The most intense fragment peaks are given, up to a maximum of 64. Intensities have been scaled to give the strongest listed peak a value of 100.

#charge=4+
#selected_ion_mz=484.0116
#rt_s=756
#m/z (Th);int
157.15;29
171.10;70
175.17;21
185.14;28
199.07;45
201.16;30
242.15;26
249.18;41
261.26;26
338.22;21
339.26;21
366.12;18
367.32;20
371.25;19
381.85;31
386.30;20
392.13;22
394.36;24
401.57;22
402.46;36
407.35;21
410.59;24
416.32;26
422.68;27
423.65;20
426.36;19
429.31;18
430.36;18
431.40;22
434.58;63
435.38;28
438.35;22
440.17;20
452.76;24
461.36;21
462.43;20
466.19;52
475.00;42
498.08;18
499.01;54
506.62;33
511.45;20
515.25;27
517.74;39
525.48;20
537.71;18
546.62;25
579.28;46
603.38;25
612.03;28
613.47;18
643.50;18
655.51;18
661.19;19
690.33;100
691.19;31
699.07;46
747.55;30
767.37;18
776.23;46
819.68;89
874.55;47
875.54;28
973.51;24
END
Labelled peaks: a2+ 171.10; b2+ 199.07; y10+++ 371.25; y7++ 394.36; y3+ 402.46; b5+ 440.17; y15+++ 499.01; y4+ 515.25; y16+++ 517.74; y18+++ 579.28; y5+ 643.50; y13++ 655.51; y14++ 699.07; y15++ 747.55; y16++ 776.23; y17++ 819.68; y8+ 874.55; y8+ 13C 875.54; y9+ 973.51
Candidates: {"PTPSGPSGAAHVSGSQIVRK": 0.99}
Molecular formula: C82H137N27O27
Theoretical neutral mass: 1932.0177 Da
Bonds covered: 13 of 19
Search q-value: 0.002
Protein match: Presequence protease, mitochondrial (Pitrm1, Q8K411)
Taxon: Mus musculus
Neutral mass: 1932.017 Da
Order not fixed by the main ion series: P1-T2, G8-A10, G14-S15, V18-K20

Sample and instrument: The specimen is from Mus musculus. Sample conditions: material: pancreatic cancer cells; genotype: wild type (parental); extract: cell surface biotinylation enrichment. Peptides were generated by digestion with trypsin. Tandem mass spectra were obtained on Orbitrap Fusion Lumos by means of HCD fragmentation. Fragment masses are of low resolution, good to about 0.5 m/z.